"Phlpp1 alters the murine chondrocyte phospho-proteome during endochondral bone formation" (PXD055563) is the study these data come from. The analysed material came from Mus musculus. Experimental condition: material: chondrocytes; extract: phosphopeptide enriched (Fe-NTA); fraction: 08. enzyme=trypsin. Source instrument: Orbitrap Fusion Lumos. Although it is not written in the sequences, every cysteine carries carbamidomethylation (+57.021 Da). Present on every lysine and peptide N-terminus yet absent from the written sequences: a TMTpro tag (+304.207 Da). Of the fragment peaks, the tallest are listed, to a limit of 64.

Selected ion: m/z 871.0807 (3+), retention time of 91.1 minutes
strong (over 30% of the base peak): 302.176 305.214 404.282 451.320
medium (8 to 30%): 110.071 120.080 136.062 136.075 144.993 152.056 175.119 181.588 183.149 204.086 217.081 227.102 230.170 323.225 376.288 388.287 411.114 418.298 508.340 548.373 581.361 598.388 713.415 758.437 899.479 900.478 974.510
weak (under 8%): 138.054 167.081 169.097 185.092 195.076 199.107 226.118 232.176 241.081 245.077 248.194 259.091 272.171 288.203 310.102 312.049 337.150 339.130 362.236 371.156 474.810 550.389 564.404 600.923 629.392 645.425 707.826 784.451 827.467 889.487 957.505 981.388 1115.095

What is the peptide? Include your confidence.
VPQEESLEDS(ph)DVDADFK
Probability correct: 95%

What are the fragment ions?
imm(F) 120.080, cleaved tag 305.214, a1 376.288, b1 404.282, y1 451.320, y2-NH3 581.361, y2 598.388, b3 629.392, y3 713.415, b4 758.437, y4 784.451, y5 899.479, b6 974.510

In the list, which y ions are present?
y1, y2, y3, y4 and y5.

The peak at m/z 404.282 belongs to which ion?
m/z 404.282, ion b1, the first residue (V), charge 1+.